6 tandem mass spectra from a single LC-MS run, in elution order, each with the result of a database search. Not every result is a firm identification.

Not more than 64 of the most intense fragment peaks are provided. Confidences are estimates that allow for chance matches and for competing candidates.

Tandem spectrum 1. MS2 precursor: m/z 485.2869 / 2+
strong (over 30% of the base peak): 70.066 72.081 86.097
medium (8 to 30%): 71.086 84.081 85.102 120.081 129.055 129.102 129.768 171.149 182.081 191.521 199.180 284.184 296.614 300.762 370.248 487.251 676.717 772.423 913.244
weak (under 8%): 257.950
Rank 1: no confident match

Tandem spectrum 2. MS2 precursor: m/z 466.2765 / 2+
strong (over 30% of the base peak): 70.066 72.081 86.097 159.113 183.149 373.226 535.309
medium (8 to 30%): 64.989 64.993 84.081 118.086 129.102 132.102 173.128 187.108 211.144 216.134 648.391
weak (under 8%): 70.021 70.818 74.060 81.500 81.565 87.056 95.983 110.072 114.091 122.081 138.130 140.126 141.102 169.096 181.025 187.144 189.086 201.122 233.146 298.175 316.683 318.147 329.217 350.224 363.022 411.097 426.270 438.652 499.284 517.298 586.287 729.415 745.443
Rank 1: SVPISKSTL
Est. probability: 85%
Modifications: none | Chemical formula: C41H74N10O14 | Precursor error: -0.2 ppm | Intensity explained: 77% | Bonds covered: 5 of 8 | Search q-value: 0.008
Annotated peaks: y1 at 132.102; y2 at 233.146; y5 at 535.309; y6 at 648.391; y7 at 745.443; y7²⁺ at 373.226; b2 at 187.108; y1-H2O at 114.091; y5-H2O at 517.298; b2-H2O at 169.096; b6-NH3²⁺ at 298.175; a2 at 159.113; internal-IS-CO at 173.128; internal-PI-CO at 183.149; internal-ST at 189.086; internal-IS at 201.122; internal-PI at 211.144; internal-SK at 216.134; internal-ISK at 329.217; internal-PISK at 426.270; imm(P) at 70.066; imm(V) at 72.081; imm(T) at 74.060; imm(K-NH3) at 84.081; imm(L/I) at 86.097

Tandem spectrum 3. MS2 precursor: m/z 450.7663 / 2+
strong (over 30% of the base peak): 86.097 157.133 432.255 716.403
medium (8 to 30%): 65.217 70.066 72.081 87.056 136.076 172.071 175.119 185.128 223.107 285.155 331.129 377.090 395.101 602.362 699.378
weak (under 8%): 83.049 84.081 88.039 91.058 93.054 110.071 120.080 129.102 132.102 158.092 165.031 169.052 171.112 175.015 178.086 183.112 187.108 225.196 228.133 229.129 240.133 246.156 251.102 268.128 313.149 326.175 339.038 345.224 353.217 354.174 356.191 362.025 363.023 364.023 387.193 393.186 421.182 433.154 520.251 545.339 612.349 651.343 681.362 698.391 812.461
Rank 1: ALNGLSVAR
Est. probability: 99%
Modifications: none | Chemical formula: C38H69N13O12 | Precursor error: -0.9 ppm | Intensity explained: 68% | Bonds covered: 7 of 8 | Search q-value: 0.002
Annotated peaks: y1 at 175.119; y2 at 246.156; y3 at 345.224; y4 at 432.255; y5 at 545.339; y6 at 602.362; y7 at 716.403; b2 at 185.128; b4 at 356.191; y1-NH3 at 158.092; y2-NH3 at 229.129; y7-H2O at 698.391; y7-NH3 at 699.378; y8-NH3 at 812.461; a2 at 157.133; internal-GL at 171.112; internal-NG at 172.071; internal-SV at 187.108; internal-LN at 228.133; internal-LNG at 285.155; imm(V) at 72.081; imm(L/I) at 86.097; imm(N) at 87.056

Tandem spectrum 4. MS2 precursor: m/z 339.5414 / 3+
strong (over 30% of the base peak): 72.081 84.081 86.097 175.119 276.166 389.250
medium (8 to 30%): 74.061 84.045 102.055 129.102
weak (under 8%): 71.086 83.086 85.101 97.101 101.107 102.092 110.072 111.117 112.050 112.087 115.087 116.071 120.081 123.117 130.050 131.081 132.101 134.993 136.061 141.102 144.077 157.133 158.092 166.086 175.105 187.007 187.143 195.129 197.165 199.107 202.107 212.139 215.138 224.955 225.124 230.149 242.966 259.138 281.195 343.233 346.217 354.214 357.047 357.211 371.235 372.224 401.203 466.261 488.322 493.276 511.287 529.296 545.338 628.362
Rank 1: KTLEGVITR
Est. probability: 98%
Modifications: none | Chemical formula: C44H81N13O14 | Precursor error: -0.2 ppm | Intensity explained: 75% | Bonds covered: 7 of 8 | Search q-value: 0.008
Annotated peaks: y1 at 175.119; y2 at 276.166; y3 at 389.250; y3²⁺ at 195.129; y4 at 488.322; y5 at 545.338; b2 at 230.149; b3 at 343.233; b5 at 529.296; b6 at 628.362; y1-NH3 at 158.092; y2-NH3 at 259.138; y3-NH3 at 372.224; b2-H2O at 212.139; b5-H2O at 511.287; a1 at 101.107; internal-TL-CO at 187.143; internal-TL at 215.138; internal-TLEG at 401.203; imm(V) at 72.081; imm(T) at 74.061; imm(E-H2O) at 84.045; imm(K-NH3) at 84.081; imm(L/I) at 86.097; imm(E) at 102.055; imm(R-NH3) at 112.087

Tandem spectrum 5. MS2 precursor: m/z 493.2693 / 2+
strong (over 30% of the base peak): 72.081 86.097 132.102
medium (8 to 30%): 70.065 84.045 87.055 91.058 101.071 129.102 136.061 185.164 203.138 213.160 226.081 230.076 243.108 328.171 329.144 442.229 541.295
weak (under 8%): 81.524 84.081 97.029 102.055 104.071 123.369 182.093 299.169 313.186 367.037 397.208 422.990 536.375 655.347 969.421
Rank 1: IVDNVNQAL
Est. probability: 95%
Modifications: none | Chemical formula: C42H72N12O15 | Precursor error: +0.0 ppm | Intensity explained: 72% | Bonds covered: 6 of 8 | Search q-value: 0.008
Annotated peaks: y1 at 132.102; y2 at 203.138; b2 at 213.160; b4 at 442.229; b5 at 541.295; b6 at 655.347; y3-H2O at 313.186; a2 at 185.164; internal-DN at 230.076; internal-NQ at 243.108; internal-VDN at 329.144; imm(V) at 72.081; imm(Q-NH3) at 84.045; imm(L/I) at 86.097; imm(N) at 87.055; imm(Q) at 101.071

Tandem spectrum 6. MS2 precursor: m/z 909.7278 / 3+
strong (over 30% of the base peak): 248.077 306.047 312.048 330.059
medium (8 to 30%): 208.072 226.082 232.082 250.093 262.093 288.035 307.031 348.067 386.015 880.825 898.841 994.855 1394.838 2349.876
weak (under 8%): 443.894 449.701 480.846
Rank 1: unknown

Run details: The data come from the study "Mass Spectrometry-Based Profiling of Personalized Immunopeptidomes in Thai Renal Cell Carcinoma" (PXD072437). Material from Homo sapiens was analysed. Conditions of this sample: material: kidney tumour tissue; clinical group: renal cell carcinoma; extract: HLA class I immunopeptides (W6/32 immunoprecipitation); fraction: 1. These peptides were analyzed without prior protease digestion. The spectra were recorded on Q Exactive HF.